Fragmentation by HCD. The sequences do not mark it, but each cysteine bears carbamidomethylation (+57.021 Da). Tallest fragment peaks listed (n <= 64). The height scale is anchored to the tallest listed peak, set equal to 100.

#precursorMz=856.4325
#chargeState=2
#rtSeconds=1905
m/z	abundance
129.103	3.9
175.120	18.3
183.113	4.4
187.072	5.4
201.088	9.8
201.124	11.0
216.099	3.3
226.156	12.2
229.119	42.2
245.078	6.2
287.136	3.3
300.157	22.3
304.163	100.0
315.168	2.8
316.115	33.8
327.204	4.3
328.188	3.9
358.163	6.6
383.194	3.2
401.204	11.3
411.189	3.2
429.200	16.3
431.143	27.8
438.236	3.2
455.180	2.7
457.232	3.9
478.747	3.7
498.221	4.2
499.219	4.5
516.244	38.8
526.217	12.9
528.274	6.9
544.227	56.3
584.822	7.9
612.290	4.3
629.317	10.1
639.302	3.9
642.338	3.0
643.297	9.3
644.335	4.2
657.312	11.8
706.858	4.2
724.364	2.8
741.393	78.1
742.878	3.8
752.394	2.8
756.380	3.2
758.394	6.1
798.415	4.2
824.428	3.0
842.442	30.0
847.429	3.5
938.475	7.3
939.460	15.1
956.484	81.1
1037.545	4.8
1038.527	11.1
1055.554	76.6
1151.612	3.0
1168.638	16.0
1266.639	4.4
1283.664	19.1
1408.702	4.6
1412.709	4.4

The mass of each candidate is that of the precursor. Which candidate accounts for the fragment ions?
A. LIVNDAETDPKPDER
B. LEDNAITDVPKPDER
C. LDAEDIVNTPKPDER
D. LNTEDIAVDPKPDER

Pick C, LDAEDIVNTPKPDER.

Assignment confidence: confident, 99%
Fragment annotation:
- y2, 304.163
- y8, 956.484
- y6, 741.393
- y9, 1055.554
- b5, 544.227
- b2, 229.119
- y4, 516.244
- int DAE, 316.115
- y7, 842.442
- int DAED, 431.143
- b3, 300.157
- y11, 1283.664
- y1, 175.120
- b4, 429.200
- y10, 1168.638
- y8-NH3, 939.460
- b5-H2O, 526.217
- int PK, 226.156
- b6, 657.312
- a4, 401.204
- y9-NH3, 1038.527
- a2, 201.124
- a6, 629.317
- int AE, 201.088
- y10 2+, 584.822
- y8-H2O, 938.475
- int EDI, 358.163
- int ED, 245.078
- int DA, 187.072
- y9-H2O, 1037.545
- b13, 1408.702
- y4-NH3, 499.219
- y11-NH3, 1266.639
- y12, 1412.709
- int IVN, 327.204
- y12 2+, 706.858
- y5, 644.335
- int EDIV, 457.232
- b6-H2O, 639.302
- int DIV, 328.188
- y8 2+, 478.747
- parent-H2O 2+, 847.429
- int NT, 216.099
- y2-NH3, 287.136
- b4-H2O, 411.189
- int PKPD, 438.236
- b7, 756.380
- y10-NH3, 1151.612
- y7-H2O, 824.428
- y11 2+, 642.338
- y6-NH3, 724.364
- int VNT, 315.168